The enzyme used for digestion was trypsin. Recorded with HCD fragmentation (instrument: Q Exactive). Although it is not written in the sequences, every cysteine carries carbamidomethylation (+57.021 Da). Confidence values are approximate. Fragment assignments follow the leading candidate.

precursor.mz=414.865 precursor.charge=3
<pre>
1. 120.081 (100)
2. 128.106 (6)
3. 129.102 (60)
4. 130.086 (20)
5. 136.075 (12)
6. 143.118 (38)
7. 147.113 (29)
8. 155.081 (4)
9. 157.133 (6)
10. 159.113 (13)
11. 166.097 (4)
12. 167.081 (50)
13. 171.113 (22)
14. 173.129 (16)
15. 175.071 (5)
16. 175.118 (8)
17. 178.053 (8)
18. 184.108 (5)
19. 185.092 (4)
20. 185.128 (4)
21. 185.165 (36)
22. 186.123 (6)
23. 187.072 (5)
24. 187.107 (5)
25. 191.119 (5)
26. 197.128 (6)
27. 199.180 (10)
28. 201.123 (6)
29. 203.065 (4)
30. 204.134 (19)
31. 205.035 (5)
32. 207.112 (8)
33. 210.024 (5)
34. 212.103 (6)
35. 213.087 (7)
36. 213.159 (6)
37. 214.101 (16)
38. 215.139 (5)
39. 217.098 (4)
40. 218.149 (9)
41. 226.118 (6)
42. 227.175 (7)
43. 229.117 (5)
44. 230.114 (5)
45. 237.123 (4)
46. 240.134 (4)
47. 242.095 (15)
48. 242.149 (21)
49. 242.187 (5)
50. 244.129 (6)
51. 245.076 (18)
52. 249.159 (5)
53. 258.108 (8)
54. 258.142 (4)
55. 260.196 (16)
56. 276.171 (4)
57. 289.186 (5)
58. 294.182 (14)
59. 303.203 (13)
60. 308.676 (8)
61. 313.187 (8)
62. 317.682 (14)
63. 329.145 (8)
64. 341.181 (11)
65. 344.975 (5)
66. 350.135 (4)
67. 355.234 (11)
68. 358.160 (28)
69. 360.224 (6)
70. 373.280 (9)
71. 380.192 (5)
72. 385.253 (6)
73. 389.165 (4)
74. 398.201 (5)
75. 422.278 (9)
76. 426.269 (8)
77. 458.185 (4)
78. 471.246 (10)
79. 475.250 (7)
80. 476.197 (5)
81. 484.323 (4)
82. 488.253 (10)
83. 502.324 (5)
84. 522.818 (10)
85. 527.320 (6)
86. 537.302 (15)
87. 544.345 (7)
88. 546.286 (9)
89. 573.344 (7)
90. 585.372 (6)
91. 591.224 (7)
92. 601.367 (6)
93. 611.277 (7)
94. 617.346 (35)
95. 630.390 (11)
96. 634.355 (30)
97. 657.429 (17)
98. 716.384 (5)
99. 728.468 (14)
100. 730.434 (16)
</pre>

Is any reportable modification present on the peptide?
The answer is no.

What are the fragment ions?
120.081 (imm(F)), 129.102 (y1-H2O), 634.355 (y5), 147.113 (y1), 130.086 (y1-NH3), 537.302 (y4), 242.095 (b2-H2O), 317.682 (y5 2+), 294.182 (y2), 341.181 (internal PDK), 488.253 (internal PDKF), 422.278 (y3), 308.676 (y5-H2O 2+), 591.224 (b5-H2O), 476.197 (b4-H2O), 276.171 (y2-H2O), 389.165 (b3-H2O), 350.135 (internal FSD)

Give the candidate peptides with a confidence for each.
QMFSDPDKFK (prob. 99%)